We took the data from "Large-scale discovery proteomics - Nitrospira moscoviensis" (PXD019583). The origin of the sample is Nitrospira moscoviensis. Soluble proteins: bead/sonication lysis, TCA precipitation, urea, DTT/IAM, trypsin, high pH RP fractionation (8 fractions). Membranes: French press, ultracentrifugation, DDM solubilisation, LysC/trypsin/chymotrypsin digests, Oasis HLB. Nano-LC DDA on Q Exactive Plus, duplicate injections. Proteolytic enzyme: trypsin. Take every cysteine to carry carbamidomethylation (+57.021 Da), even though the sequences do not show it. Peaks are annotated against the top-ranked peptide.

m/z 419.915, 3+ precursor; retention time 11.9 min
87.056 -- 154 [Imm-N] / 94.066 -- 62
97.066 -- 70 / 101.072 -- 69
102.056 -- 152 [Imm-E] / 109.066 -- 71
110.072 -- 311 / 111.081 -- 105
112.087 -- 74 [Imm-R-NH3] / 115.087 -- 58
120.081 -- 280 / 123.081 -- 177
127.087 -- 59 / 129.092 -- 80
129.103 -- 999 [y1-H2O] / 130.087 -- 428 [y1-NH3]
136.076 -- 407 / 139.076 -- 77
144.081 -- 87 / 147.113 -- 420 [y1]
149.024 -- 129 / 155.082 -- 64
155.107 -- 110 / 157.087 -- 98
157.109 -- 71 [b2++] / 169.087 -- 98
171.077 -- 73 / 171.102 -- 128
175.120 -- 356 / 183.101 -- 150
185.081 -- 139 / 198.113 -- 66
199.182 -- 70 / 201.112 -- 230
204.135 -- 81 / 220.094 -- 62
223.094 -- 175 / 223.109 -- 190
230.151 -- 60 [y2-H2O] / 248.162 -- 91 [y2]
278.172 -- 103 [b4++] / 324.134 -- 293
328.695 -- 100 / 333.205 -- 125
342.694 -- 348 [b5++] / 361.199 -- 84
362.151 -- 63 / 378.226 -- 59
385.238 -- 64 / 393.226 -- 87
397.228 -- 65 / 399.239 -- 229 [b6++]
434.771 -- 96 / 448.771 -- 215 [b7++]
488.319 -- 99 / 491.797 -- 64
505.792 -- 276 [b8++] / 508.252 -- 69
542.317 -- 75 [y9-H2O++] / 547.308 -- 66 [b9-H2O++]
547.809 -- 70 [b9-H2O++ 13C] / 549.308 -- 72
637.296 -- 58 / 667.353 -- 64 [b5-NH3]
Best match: RRLEELVNTK (99%)
Mods: none; Molecular formula: C53H96N18O17; Monoisotopic mass: 1256.7201 Da; Bonds covered: 7 of 9; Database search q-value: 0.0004; Protein's organism: Nitrospira moscoviensis; Neutral mass: 1256.723 Da; Order taken from the database: L3-E4